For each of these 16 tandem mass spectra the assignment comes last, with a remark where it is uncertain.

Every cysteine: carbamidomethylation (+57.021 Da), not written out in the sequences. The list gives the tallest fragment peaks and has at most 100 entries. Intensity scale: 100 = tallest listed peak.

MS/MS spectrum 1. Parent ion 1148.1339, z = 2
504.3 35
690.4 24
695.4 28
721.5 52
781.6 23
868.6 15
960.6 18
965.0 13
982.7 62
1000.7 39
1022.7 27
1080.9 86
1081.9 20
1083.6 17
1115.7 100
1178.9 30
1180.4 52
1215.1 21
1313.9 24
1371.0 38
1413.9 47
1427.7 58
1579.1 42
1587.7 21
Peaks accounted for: 504.3 -> y4; 690.4 -> y6 +SV; 1000.7 -> y9 +PVN; 1115.7 -> y10 +D; 1215.1 -> y11 +V; 1313.9 -> y12 +V; 1371.0 -> y13 +G; 1427.7 -> y14 +G; 781.6 -> b7; 868.6 -> b8 +S; 982.7 -> b10 +GG
Sequences that fit:
* [+42.0106]-LLEAQIASGGVVDPVNSVFLPK 0.35

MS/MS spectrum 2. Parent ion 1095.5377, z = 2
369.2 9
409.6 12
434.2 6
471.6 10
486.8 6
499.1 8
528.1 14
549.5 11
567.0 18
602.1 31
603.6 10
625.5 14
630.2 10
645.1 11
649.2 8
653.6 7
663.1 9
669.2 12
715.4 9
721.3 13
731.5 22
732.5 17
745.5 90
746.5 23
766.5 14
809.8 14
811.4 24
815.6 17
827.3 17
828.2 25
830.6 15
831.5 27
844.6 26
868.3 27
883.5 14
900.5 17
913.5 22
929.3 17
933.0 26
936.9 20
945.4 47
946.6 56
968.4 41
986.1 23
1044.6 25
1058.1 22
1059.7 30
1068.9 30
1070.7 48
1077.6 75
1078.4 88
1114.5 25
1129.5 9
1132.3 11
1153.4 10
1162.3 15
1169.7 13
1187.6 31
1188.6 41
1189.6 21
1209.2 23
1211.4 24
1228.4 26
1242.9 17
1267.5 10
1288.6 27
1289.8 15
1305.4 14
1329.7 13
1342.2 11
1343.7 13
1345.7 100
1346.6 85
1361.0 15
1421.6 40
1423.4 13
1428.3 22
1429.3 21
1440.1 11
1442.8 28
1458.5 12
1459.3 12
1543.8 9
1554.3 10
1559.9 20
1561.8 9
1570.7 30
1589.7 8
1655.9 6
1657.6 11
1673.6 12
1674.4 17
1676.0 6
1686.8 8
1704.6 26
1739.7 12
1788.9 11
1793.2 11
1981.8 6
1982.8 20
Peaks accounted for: -
Sequences that fit: unassigned

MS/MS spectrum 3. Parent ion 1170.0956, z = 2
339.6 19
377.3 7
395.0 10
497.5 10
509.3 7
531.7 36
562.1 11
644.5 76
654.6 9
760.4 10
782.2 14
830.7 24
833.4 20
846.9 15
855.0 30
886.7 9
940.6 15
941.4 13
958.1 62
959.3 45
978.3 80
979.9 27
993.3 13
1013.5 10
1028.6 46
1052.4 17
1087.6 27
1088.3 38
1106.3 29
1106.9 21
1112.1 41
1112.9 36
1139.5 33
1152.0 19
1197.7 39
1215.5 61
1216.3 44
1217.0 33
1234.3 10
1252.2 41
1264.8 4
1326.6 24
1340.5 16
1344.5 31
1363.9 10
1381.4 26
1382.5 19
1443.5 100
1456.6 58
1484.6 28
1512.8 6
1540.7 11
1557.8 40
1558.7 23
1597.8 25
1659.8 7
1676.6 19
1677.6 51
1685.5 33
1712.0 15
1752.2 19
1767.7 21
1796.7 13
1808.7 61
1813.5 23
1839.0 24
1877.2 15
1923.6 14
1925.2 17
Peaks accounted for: 644.5 -> y5; 958.1 -> y8 +QSV; 1087.6 -> y9 +E; 1215.5 -> y10 +Q; 1456.6 -> y12 +LQ; 1557.8 -> y13 +T; 1685.5 -> y14 +Q; 1028.6 -> y17++ +ELQ; 782.2 -> b6; 1252.2 -> b10; 1381.4 -> b11 +E; 1808.7 -> b15; 1923.6 -> b16 +D; 941.4 -> y8-NH3; 1326.6 -> y11-NH3; 1540.7 -> y13-NH3; 1796.7 -> y15-NH3; 395.0 -> b3-H2O; 509.3 -> b4-NH3; 978.3 -> b8-H2O; 1106.3 -> b9-H2O; 1234.3 -> b10-H2O; 1677.6 -> b14-H2O; 959.3 -> y8 13C; 1216.3 -> y10 13C; 1382.5 -> b11 13C; 1558.7 -> y13 13C
Sequences that fit:
* [+26.0157]-EQELQQTLQQEQSVLDQLR 0.85
Share of listed intensity explained: 51% | Bonds covered: 10 of 18 | Protein match: Plectin (PLEC, Q15149) | Protein's organism: Homo sapiens | Order not shown by the fragments: E1-Q2, E3-Q5, L8-Q9, Q12-V14, Q17-R19

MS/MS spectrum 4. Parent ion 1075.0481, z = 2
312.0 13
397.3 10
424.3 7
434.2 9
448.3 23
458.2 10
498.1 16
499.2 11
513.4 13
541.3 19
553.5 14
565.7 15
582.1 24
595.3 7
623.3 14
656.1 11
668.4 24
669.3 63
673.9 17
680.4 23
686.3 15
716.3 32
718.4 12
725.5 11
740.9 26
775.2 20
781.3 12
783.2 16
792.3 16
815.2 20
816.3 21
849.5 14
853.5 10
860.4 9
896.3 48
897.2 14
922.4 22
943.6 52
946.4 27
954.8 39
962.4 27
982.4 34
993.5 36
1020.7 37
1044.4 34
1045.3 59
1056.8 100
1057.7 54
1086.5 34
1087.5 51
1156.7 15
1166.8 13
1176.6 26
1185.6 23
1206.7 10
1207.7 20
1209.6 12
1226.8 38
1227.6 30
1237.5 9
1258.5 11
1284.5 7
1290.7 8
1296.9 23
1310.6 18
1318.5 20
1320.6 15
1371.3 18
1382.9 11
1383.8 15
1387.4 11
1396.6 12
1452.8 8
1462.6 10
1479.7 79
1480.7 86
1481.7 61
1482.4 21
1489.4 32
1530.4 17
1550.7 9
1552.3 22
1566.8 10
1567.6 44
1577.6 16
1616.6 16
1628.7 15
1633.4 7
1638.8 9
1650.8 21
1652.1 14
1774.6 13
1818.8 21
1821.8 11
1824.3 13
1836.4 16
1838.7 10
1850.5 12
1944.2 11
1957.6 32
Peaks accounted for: 498.1 -> y4; 668.4 -> y6 +AV; 815.2 -> y7 +F; 943.6 -> y8 +Q; 1056.8 -> y9 +I; 1226.8 -> y11 +AV; 1382.9 -> y13 +GV; 1479.7 -> y14 +P; 1566.8 -> y15 +S; 896.3 -> y17++ +SH; 582.1 -> b5; 669.3 -> b6 +S; 922.4 -> b9 +PGV; 993.5 -> b10 +A; 1480.7 -> b14; 1650.8 -> b16 +AV; 424.3 -> y3-NH3; 1452.8 -> a14; 1057.7 -> y9 13C; 1481.7 -> b14 13C
Sequences that fit:
* IEDSHSPGVAVIQFAVGEHR at M+1 0.99
Share of listed intensity explained: 35% | Bonds covered: 11 of 19 | Protein match: Ataxin-1 (ATXN1, P54253) | Protein's organism: Homo sapiens | Order not shown by the fragments: I1-D3, S4-H5, G8-V9, A15-V16, G17-R20

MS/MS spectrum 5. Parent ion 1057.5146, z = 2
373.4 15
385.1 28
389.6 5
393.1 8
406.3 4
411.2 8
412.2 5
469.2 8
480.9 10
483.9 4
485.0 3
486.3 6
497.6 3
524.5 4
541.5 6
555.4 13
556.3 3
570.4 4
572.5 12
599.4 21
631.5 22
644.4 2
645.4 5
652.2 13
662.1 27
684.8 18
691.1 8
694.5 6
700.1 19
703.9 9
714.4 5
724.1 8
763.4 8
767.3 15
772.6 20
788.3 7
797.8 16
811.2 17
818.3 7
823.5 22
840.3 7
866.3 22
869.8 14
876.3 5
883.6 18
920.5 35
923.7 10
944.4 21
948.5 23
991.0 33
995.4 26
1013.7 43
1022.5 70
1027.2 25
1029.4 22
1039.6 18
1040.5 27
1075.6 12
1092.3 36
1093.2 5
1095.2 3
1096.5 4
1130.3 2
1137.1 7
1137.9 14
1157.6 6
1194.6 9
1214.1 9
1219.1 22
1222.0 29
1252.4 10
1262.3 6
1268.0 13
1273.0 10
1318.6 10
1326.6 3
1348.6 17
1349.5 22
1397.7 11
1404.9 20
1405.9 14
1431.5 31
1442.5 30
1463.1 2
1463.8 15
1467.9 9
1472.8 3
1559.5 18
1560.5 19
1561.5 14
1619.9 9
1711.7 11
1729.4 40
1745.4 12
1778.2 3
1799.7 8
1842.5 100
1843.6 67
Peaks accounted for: 385.1 -> y3 +IPR; 555.4 -> y5 +GL; 1022.5 -> y9; 1194.6 -> y11 +GD; 1348.6 -> y13 +PG; 652.2 -> b5; 920.5 -> b9; 1092.3 -> b11 +GD; 1559.5 -> b15; 1729.4 -> b17 +GL; 1842.5 -> b18 +I; 694.5 -> y14-H2O++; 691.1 -> b6-H2O; 1711.7 -> b17-H2O; 556.3 -> y5 13C; 1093.2 -> b11 13C; 1560.5 -> b15 13C; 1843.6 -> b18 13C
Sequences that fit:
* [+42.0106]-TFTMEGGPGGDPQLEGLIPR 0.90
Share of listed intensity explained: 33% | Bonds covered: 7 of 19 | Protein match: Kinesin-like protein KIFC1 (KIFC1, Q9BW19) | Protein's organism: Homo sapiens | Order not shown by the fragments: T1-E5, P8-G9, G10-D11, P12-E15, G16-L17, P19-R20

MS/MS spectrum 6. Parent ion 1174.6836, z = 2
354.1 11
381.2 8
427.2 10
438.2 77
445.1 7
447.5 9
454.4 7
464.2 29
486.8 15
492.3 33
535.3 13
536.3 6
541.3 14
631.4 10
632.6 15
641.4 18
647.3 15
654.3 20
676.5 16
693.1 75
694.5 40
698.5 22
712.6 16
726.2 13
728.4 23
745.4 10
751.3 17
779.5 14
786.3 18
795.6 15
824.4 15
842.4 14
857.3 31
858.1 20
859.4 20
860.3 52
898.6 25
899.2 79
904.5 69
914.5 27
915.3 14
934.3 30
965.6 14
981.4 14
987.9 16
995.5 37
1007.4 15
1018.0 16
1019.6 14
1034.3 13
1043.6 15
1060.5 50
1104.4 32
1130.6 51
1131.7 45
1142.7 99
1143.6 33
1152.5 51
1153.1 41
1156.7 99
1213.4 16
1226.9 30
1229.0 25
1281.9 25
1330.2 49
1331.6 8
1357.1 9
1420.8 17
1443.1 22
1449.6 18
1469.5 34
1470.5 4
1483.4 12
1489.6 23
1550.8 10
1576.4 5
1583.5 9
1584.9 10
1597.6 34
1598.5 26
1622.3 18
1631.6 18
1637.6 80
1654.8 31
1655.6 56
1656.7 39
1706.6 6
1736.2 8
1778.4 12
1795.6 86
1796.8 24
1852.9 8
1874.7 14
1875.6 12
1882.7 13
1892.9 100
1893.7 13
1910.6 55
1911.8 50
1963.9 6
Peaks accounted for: 438.2 -> y4; 693.1 -> y7 +PSA; 1007.4 -> y10 +QSV; 1597.6 -> y16; 1795.6 -> y18 +PT; 898.6 -> y18++; 934.3 -> y19++ +A; 381.2 -> b4; 751.3 -> b8; 1469.5 -> b15; 1655.6 -> b17 +SV; 464.2 -> b5-H2O; 1637.6 -> b17-H2O; 1892.9 -> b20-H2O; 1470.5 -> b15 13C; 1598.5 -> y16 13C; 1656.7 -> b17 13C; 1796.8 -> y18 13C; 1893.7 -> b20-H2O 13C
Sequences that fit:
* [+26.0157]-VLAATAPTPGIPILQSVPSAPPPK 0.40

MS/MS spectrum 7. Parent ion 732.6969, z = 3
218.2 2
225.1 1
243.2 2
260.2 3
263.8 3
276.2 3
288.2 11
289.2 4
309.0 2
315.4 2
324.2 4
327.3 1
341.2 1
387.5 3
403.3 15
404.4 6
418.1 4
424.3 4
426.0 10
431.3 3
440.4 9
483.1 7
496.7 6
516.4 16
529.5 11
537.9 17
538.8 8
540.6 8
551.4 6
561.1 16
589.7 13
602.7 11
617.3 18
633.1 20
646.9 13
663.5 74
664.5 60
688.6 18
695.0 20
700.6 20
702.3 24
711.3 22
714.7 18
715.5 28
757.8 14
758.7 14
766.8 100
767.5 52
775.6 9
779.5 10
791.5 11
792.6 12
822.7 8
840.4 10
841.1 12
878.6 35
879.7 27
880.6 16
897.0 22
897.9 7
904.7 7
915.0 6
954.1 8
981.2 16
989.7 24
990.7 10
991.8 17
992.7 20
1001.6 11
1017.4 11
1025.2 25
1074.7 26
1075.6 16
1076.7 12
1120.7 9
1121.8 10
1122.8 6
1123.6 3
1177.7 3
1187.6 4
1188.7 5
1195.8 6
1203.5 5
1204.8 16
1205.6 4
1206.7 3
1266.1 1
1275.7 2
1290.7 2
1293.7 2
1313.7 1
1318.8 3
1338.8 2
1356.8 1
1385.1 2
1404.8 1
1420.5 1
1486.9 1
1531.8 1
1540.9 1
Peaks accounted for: -
Sequences that fit: unknown

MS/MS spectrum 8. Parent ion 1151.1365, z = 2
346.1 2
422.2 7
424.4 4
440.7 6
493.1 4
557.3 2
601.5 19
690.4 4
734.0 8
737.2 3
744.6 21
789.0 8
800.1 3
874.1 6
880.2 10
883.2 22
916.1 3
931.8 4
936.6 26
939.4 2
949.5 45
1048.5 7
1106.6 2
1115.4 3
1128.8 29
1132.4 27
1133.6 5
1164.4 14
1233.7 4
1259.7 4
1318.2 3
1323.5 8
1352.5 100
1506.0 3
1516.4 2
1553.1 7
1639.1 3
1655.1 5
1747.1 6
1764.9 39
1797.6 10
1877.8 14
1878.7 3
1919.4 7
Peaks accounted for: -
Sequences that fit: no confident match

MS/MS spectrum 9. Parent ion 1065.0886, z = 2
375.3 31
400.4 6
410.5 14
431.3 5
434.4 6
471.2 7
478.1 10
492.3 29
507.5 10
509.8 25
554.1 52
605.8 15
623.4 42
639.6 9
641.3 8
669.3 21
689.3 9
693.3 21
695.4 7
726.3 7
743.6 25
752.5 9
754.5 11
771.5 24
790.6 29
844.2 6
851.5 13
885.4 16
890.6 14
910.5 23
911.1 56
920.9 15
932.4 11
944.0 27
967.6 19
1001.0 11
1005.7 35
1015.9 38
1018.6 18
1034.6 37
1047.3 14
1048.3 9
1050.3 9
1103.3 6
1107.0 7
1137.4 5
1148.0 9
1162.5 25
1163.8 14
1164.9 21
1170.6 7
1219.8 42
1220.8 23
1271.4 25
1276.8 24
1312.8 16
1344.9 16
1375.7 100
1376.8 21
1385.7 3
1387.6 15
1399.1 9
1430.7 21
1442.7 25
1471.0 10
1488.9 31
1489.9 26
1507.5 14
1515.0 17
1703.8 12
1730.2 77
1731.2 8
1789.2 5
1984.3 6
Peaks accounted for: 400.4 -> y4; 669.3 -> y6 +LR; 1162.5 -> y10; 1219.8 -> y11 +G; 1375.7 -> y13 +GV; 1488.9 -> y14 +I; 641.3 -> b6; 754.5 -> b7 +I; 910.5 -> b9 +GV; 967.6 -> b10 +G; 1730.2 -> b16; 752.5 -> y7-H2O; 623.4 -> b6-H2O; 1442.7 -> b14-H2O; 726.3 -> a7; 1220.8 -> y11 13C; 1376.8 -> y13 13C; 1489.9 -> y14 13C; 1731.2 -> b16 13C
Sequences that fit:
* [+26.0157]-VNNSSLIGVGYTQTLRPGVK 0.30

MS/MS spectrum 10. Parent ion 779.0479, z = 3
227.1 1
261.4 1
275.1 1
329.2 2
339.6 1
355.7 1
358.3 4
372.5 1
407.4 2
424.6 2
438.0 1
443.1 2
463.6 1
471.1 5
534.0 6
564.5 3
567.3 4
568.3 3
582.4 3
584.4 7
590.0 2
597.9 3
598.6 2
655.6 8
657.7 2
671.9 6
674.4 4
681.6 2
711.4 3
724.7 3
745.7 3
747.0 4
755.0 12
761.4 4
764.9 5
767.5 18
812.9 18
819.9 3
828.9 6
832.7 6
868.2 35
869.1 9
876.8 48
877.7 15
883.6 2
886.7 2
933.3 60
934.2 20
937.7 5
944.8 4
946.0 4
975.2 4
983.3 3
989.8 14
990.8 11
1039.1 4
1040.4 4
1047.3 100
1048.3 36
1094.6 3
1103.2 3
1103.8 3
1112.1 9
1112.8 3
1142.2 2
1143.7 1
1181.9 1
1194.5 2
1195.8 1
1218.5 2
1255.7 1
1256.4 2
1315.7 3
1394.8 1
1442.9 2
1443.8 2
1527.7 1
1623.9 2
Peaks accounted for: 567.3 -> y4; 937.7 -> y7 +EQL; 1194.5 -> y9 +EK; 597.9 -> y9++; 655.6 -> y10++ +D; 755.0 -> y12++ +AQ; 1623.9 -> y13 +D; 876.8 -> y14++ +Q; 933.3 -> y15++ +L; 989.8 -> y16++ +L; 1047.3 -> y17++ +D; 358.3 -> b3 +LED; 584.4 -> b5 +LL; 1527.7 -> b13
Sequences that fit:
* LEDLLQDAQDEKEQLNE[+14.0157]YK 0.70
* LEDLLQDAQDEKE[+14.0157]QLNEYK 0.10

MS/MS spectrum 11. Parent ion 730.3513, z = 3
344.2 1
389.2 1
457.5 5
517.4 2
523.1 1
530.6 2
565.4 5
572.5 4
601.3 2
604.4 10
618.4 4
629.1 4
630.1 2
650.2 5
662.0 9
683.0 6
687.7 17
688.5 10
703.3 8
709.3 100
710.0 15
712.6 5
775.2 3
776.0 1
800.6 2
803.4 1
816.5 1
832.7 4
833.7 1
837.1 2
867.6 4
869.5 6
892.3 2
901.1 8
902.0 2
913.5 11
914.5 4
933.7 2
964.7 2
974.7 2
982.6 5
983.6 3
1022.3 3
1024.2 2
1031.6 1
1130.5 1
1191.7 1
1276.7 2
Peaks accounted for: 913.5 -> y8; 457.5 -> y8++; 604.4 -> y10++ +M[+31.9898]M; 662.0 -> y11++ +D; 775.2 -> y13++ +IL; 832.7 -> y14++ +D; 650.2 -> y16+++ +M[+15.9949]H; 867.6 -> b8; 982.6 -> b9 +D; 1022.3 -> b18++; 709.3 -> y12-H2O++; 687.7 -> b12++ or y6; 914.5 -> y8 13C; 983.6 -> b9 13C
Sequences that fit:
* AAVM[+15.9949]HDILDM[+31.9898]MPEGIKQNK 0.55
* AAVM[+15.9949]HDILDMM[+31.9898]PEGIKQNK 0.35
Protein match: Pre-mRNA-processing-splicing factor 8 (PRPF8, Q6P2Q9) | Protein's organism: Homo sapiens

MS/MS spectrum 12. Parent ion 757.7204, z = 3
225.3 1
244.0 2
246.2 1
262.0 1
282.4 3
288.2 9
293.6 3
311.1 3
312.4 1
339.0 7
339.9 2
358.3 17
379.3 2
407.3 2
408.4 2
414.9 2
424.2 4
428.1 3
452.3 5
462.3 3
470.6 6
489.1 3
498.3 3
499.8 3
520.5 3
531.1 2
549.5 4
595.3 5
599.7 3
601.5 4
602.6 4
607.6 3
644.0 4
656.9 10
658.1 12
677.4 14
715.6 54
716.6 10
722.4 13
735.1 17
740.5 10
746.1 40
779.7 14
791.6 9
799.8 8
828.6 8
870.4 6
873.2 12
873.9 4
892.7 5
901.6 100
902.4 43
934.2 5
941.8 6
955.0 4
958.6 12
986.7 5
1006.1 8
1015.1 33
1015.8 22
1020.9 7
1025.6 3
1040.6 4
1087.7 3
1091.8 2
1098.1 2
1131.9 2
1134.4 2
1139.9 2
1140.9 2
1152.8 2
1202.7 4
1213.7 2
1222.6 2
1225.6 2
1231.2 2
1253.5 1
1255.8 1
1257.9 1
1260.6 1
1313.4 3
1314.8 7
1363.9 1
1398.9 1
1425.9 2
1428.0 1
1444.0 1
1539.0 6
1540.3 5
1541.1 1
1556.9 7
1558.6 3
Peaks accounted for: 288.2 -> y2 +LR; 715.6 -> y6; 358.3 -> y6++; 828.6 -> y7 +I; 414.9 -> y7++; 941.8 -> y8 +L; 735.1 -> y13++; 791.6 -> y14++ +L; 873.2 -> y15++ +M[+31.9898]; 901.6 -> y16++ +G; 986.7 -> y18++ +GL; 658.1 -> y18+++; 1015.1 -> y19++ +G; 677.4 -> y19+++; 722.4 -> b14++; 1556.9 -> b15 +I; 282.4 -> b3-H2O; 452.3 -> b5-H2O; 656.9 -> b13-H2O++; 716.6 -> y6 13C
Sequences that fit:
* ELGGLGM[+31.9898]LSM[+15.9949]GHVLIPQSDLR 0.85
Share of listed intensity explained: 50% | Bonds covered: 10 of 20 | Protein match: Pre-mRNA-processing-splicing factor 8 (PRPF8, Q6P2Q9) | Protein's organism: Homo sapiens | Order not shown by the fragments: E1-L2, G4-L5, S9-V13, P16-D19, L20-R21

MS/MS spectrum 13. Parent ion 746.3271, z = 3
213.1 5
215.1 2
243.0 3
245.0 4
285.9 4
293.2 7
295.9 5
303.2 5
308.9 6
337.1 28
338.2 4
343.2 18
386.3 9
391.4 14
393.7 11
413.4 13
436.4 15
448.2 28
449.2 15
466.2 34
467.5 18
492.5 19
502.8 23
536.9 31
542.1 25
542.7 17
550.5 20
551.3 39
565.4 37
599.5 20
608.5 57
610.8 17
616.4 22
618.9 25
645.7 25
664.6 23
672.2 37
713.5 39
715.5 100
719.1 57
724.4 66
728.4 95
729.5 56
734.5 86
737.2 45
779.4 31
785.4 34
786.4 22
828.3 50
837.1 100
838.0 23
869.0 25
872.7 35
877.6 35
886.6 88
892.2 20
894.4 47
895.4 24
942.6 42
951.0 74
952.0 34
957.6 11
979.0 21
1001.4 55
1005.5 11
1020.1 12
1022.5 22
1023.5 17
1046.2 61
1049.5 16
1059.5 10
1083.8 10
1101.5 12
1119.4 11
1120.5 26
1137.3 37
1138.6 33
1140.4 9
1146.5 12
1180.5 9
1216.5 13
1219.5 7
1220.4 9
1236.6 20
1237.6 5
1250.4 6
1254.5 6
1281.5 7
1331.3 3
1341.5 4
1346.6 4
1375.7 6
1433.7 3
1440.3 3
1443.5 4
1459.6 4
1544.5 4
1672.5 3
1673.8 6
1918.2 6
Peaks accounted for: 337.1 -> y2 +W[+3.9949]K; 466.2 -> y3 +E; 565.4 -> y4 +V; 779.4 -> y6 +DV; 894.4 -> y7 +D; 1022.5 -> y8 +Q; 1236.6 -> y10 +VD; 618.9 -> y10++; 785.4 -> b7; 1001.4 -> b9 +SE; 608.5 -> b11++ +VD; 672.2 -> b12++ +Q; 1672.5 -> b15 +DDV; 837.1 -> b15++; 886.6 -> b16++ +V; 951.0 -> b17++ +E; 1046.2 -> b18++ +W[+3.9949]; 1005.5 -> y8-NH3; 1120.5 -> y9-NH3; 1219.5 -> y10-NH3; 877.6 -> b16-H2O++; 448.2 -> y3-H2O or y7++; 786.4 -> b7 13C; 895.4 -> y7 13C; 1023.5 -> y8 13C; 1237.6 -> y10 13C
Sequences that fit:
* LM[+15.9949]HNASDSEVDQDDVVEW[+3.9949]K 0.85
Share of listed intensity explained: 38% | Bonds covered: 9 of 18 | Protein match: Activity-dependent neuroprotector homeobox protein (ADNP, Q9H2P0) | Protein's organism: Homo sapiens | Order not shown by the fragments: L1-D7, S8-E9, V10-D11, D14-V15

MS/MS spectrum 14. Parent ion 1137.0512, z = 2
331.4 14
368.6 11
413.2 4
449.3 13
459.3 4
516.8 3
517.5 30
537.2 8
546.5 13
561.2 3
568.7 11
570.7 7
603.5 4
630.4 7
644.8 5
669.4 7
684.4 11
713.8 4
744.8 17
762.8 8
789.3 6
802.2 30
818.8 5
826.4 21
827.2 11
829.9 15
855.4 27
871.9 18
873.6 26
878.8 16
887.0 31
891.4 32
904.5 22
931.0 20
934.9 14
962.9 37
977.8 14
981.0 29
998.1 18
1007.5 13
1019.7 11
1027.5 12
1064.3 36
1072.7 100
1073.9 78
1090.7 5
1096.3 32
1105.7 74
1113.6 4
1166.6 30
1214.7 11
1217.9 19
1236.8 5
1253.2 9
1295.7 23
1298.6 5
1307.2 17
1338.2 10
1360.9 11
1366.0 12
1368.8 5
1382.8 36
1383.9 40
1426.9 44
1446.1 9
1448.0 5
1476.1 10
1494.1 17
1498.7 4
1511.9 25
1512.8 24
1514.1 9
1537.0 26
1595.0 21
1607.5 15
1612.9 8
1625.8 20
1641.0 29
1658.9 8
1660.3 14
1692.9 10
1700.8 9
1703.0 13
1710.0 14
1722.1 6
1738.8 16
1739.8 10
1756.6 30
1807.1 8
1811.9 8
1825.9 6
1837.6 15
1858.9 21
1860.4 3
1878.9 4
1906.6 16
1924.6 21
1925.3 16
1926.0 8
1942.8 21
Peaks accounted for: -
Sequences that fit: unidentified

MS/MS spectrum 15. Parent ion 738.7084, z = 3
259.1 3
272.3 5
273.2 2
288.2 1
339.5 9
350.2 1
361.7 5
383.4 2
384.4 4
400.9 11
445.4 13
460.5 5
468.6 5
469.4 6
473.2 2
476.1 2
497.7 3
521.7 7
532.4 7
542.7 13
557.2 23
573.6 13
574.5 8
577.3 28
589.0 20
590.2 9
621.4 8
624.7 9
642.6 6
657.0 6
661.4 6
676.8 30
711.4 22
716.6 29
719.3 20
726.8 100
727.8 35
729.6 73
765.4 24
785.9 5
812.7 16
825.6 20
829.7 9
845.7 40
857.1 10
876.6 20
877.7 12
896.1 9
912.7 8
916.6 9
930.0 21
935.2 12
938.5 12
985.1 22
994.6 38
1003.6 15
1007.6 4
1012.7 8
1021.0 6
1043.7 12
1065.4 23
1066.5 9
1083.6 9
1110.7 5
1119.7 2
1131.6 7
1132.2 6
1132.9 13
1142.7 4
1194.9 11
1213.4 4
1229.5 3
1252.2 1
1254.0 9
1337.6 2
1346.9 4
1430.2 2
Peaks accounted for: 445.4 -> y4; 573.6 -> y5 +Q; 716.6 -> y6 +E[+14.0157]; 845.7 -> y7 +E; 916.6 -> y8 +A; 1003.6 -> y9 +S; 1131.6 -> y10 +Q; 765.4 -> y13++ +RLK; 829.7 -> y14++ +E; 577.3 -> y15+++ +A; 1043.7 -> y18++ +VEE; 1083.6 -> b9; 542.7 -> b9++; 985.1 -> b17++; 1021.0 -> b18++ +A; 339.5 -> b3-H2O; 469.4 -> b4-NH3; 825.6 -> b7-NH3; 938.5 -> b8-NH3; 676.8 -> b12-H2O++; 812.7 -> b14-H2O++; 876.6 -> b15-H2O++
Sequences that fit:
* QVEEAERLKQSAEE[+14.0157]QAQAR 0.75
* QVEEAERLKQSAE[+14.0157]EQAQAR 0.10
Protein match: Plectin (PLEC, Q15149) | Protein's organism: Homo sapiens

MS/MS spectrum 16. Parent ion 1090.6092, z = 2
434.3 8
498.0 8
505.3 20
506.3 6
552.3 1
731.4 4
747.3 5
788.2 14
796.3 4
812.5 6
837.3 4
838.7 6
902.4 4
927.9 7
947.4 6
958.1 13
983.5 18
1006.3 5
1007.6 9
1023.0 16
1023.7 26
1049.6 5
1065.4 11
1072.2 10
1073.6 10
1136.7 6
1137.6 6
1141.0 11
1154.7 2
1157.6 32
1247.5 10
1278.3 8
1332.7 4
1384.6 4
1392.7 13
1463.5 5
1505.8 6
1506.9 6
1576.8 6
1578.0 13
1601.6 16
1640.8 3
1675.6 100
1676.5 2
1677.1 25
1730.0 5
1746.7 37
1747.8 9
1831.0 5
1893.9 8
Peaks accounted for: 434.3 -> y4; 505.3 -> y5 +A; 788.2 -> y8 +LAV; 1157.6 -> y11 +LQQ; 1384.6 -> y13 +NI; 796.3 -> b7; 1023.7 -> b9 +NI; 1136.7 -> b10 +L; 1392.7 -> b12 +QQ; 1505.8 -> b13 +L; 1576.8 -> b14 +A; 1675.6 -> b15 +V; 1746.7 -> b16 +A; 1893.9 -> b17 +M[+15.9949]; 1006.3 -> b9-NH3; 1247.5 -> b11-NH3; 1730.0 -> b16-NH3; 506.3 -> y5 13C; 1506.9 -> b13 13C; 1676.5 -> b15 13C; 1747.8 -> b16 13C
Sequences that fit:
* ILVQQTLNILQQLAVAM[+15.9949]GPN 0.90
Share of listed intensity explained: 58% | Bonds covered: 9 of 19 | Protein match: Cytoskeleton-associated protein 5 (CKAP5, Q14008) | Protein's organism: Homo sapiens | Order not shown by the fragments: I1-L7, N8-I9, G18-N20

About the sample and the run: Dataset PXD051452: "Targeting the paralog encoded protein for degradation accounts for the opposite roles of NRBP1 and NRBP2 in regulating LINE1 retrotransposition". Sample source (organism): Homo sapiens. The study asks how the paralogous pseudokinases NRBP1 and NRBP2 regulate LINE1 retrotransposition. Endogenous NRBP1/2 was immunoprecipitated from MCF-7 cells with an antibody recognising both proteins and compared with a normal rabbit IgG control, in three replicates, to define the interactome. CHAPS lysis, anti-NRBP1/2 or IgG immunoprecipitation on Protein G Dynabeads, 4–12% Bis-Tris gel, in-gel trypsin digestion; nanoLC C18 on LTQ Orbitrap XL (TOP5) or Orbitrap Elite (TOP25), data-dependent acquisition. Digestion enzyme: trypsin. Expect fragment mass errors of up to 0.5 m/z.